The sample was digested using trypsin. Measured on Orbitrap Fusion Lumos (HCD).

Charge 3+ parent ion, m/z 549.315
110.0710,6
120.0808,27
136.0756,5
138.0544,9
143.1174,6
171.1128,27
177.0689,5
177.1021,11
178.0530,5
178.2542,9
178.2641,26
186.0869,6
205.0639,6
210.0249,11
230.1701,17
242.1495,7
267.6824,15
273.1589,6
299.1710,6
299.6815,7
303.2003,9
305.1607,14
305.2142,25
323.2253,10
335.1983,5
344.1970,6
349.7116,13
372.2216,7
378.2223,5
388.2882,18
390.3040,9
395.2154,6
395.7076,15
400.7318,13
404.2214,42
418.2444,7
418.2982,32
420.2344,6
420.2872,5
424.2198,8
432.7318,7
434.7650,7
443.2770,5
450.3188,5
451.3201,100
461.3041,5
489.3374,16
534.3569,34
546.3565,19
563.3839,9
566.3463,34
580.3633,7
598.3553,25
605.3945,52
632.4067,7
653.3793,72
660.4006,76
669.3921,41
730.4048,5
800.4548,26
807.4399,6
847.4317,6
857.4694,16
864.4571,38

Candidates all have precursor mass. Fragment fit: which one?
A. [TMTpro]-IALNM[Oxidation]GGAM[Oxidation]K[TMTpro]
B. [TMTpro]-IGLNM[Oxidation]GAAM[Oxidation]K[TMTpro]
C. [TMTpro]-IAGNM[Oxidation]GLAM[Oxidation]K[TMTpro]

Answer C: [TMTpro]-IAGNM[Oxidation]GLAM[Oxidation]K[TMTpro]. The b and y ions that match come to 7 for A, 6 for B and 11 for C.

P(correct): 99%
Peaks accounted for: [(242.1495, "internal GLA"), (267.6824, "y2-CH4SO++"), (299.6815, "y2++"), (303.2003, "y3-CH4SO++"), (305.2142, "whole tag"), (335.1983, "y3++"), (390.3040, "a1+"), (418.2982, "b1+"), (451.3201, "y1+"), (489.3374, "b2+"), (534.3569, "y2-CH4SO+"), (546.3565, "b3+"), (598.3553, "y2+"), (605.3945, "y3-CH4SO+"), (632.4067, "a4+"), (660.4006, "b4+"), (669.3921, "y3+"), (800.4548, "b6-CH4SO+"), (807.4399, "b5+"), (847.4317, "b6-NH3+"), (864.4571, "b6+")]